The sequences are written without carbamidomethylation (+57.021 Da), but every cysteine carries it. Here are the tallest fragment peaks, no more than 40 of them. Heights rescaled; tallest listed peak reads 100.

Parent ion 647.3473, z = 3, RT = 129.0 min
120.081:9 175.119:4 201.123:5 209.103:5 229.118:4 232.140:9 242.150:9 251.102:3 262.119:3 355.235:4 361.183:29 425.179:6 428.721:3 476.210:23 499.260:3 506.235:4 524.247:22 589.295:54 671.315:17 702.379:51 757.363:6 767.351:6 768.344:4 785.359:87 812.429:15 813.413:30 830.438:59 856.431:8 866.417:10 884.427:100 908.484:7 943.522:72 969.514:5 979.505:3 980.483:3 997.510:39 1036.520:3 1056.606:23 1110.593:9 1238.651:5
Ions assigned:
  120.081 imm F
  175.119 y1
  201.123 internal LD-CO
  209.103 b2
  229.118 internal LD
  232.140 y2
  242.150 internal LQ
  262.119 internal FN
  355.235 internal LLQ
  361.183 y3
  425.179 b4
  476.210 y4
  499.260 b9 2+
  506.235 b5-H2O
  524.247 b5
  589.295 y5
  671.315 b6
  702.379 y6
  757.363 a7
  767.351 b7-H2O
  785.359 b7
  812.429 y7-H2O
  813.413 y7-NH3
  830.438 y7
  856.431 a8
  866.417 b8-H2O
  884.427 b8
  943.522 y8
  969.514 a9
  979.505 b9-H2O
  980.483 b9-NH3
  997.510 b9
  1056.606 y9
  1110.593 b10
  1238.651 b11
Suggested sequence: AHTDVFNVLLQILDEGR
How sure: high, 99%
Modified residues: none | Explained intensity: 97% | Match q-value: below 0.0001 | Source protein: Chaperone protein ClpB (clpB, Q99VB5) | Species: Staphylococcus aureus

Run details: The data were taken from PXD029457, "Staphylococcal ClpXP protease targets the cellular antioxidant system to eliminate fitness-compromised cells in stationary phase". The sample material stems from Staphylococcus aureus. Enzymatic digestion was performed using trypsin. Run on Orbitrap Fusion Lumos.